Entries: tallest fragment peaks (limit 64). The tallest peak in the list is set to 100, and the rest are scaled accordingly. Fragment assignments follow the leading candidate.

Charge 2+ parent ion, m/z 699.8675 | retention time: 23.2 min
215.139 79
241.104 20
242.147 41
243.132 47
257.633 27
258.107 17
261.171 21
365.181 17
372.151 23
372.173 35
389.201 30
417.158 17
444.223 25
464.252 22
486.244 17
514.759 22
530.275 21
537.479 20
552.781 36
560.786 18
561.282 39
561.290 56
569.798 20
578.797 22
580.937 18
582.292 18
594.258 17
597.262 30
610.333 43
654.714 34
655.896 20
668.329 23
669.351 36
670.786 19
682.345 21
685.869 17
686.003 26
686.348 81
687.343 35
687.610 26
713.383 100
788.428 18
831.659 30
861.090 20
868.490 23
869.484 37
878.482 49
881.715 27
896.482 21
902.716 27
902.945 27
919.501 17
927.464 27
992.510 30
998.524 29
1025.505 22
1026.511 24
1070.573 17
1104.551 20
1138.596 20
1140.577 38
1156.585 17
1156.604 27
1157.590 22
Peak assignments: y3 (389.201) | y6 (713.383) | y7 (869.484) | y8 (998.524) | y10 (1156.604) | y10(2+) (578.797) | b2 (243.132) | b6 (686.348) | b8 (896.482) | y2-18 (242.147) | y3-17 (372.173) | y10-18 (1138.596) | y10-18(2+) (569.798) | b6-18 (668.329) | b8-18 (878.482) | b9-18 (992.510) | b10-18(2+) (561.282) | a2 (215.139) | a8 (868.490) | int NEQ (372.151) | int SAER (444.223)
Likeliest peptide: ELSAERPLNEQI - 98%
Molecular formula: C59H99N17O22
Calculated mass: 1397.7151 Da
Precursor mass error: +3.9 ppm
Bonds covered: 6 of 11
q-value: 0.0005
From protein: Secretogranin-3 (Scg3, P47867)
Protein positions: 38-49
Neutral mass: 1397.720 Da
Stretches of unproven order: E1-L2, S3-A4, P7-L8, E10-I12

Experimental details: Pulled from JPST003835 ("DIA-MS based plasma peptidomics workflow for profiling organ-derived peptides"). Sample organism: Mus musculus. Was there a digestion step? No, the peptides were measured without protease treatment. The spectra were recorded on timsTOF HT.